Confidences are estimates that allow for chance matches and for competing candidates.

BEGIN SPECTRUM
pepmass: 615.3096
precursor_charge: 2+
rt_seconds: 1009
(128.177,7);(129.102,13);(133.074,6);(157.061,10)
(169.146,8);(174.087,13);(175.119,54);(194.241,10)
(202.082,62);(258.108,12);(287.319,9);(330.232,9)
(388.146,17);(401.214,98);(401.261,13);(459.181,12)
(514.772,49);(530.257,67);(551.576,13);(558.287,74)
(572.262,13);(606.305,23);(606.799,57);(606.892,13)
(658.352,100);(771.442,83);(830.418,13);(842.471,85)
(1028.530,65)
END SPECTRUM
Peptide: NSGEALKEPER (near certain, 99%)
Modified residues: none; Elemental formula: C50H84N16O20; Monoisotopic mass: 1228.6048 Da; Error: -0.1 ppm; Share of listed intensity explained: 88%; Cleavages seen: 8 of 10; From protein: DENN domain-containing protein 2D (DENND2D, Q9H6A0); Residues: 28-38; Observed mass: 1228.605 Da
Labelled peaks: 174.087 -> a2, 175.119 -> y1, 202.082 -> b2, 258.108 -> int. GEA, 388.146 -> b4, 401.214 -> y3, 459.181 -> b5, 514.772 -> y9++, 530.257 -> y4, 558.287 -> y10++, 572.262 -> b6, 606.305 -> p-H2O++, 606.799 -> p-NH3++, 658.352 -> y5, 771.442 -> y6, 842.471 -> y7, 1028.530 -> y9

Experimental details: Origin (species): Homo sapiens. Fragmentation was done with HCD.